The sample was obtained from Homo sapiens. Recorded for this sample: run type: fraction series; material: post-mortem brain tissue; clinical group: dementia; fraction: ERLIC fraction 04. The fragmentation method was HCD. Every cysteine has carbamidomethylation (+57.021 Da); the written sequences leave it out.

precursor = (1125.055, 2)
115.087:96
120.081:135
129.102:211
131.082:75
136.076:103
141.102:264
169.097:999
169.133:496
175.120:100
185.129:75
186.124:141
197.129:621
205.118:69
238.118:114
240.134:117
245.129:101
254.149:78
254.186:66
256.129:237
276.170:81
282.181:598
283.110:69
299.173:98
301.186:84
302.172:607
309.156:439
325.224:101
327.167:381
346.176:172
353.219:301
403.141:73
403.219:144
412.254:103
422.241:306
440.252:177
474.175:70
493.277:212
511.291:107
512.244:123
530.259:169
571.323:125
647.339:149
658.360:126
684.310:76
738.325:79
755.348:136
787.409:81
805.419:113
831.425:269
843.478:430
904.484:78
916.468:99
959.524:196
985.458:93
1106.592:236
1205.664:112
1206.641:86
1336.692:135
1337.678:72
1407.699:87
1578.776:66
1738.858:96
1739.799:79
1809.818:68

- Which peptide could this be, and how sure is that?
  1. SAPALACGNAMVFKPSPFTPVS: very strong

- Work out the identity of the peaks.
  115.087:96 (none)
120.081:135 (F immonium)
129.102:211 (none)
131.082:75 (a2)
136.076:103 (none)
141.102:264 (none)
169.097:999 (none)
169.133:496 (none)
175.120:100 (none)
185.129:75 (none)
186.124:141 (none)
197.129:621 (none)
205.118:69 (y2)
238.118:114 (b3-H2O)
240.134:117 (int(APA))
245.129:101 (none)
254.149:78 (none)
254.186:66 (none)
256.129:237 (b3)
276.170:81 (none)
282.181:598 (int(PAL))
283.110:69 (none)
299.173:98 (a4)
301.186:84 (none)
302.172:607 (y3)
309.156:439 (b4-H2O)
325.224:101 (none)
327.167:381 (b4)
346.176:172 (int(PFT))
353.219:301 (int(APAL))
403.141:73 (int(ACGN))
403.219:144 (y4)
412.254:103 (a5)
422.241:306 (b5-H2O)
440.252:177 (b5)
474.175:70 (none)
493.277:212 (b6-H2O)
511.291:107 (b6)
512.244:123 (none)
530.259:169 (int(PSPFT))
571.323:125 (none)
647.339:149 (y6)
658.360:126 (none)
684.310:76 (none)
738.325:79 (none)
755.348:136 (none)
787.409:81 (none)
805.419:113 (none)
831.425:269 (y8)
843.478:430 (none)
904.484:78 (none)
916.468:99 (none)
959.524:196 (y9)
985.458:93 (none)
1106.592:236 (y10)
1205.664:112 (y11)
1206.641:86 (none)
1336.692:135 (y12)
1337.678:72 (none)
1407.699:87 (none)
1578.776:66 (y15)
1738.858:96 (y16)
1739.799:79 (none)
1809.818:68 (none)

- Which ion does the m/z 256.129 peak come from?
  The identity of the m/z 256.129 peak is b3: the first 3 residues (SAP), charge 1+.

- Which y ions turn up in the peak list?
  y2, y3, y4, y6, y8, y9, y10, y11, y12, y15 and y16.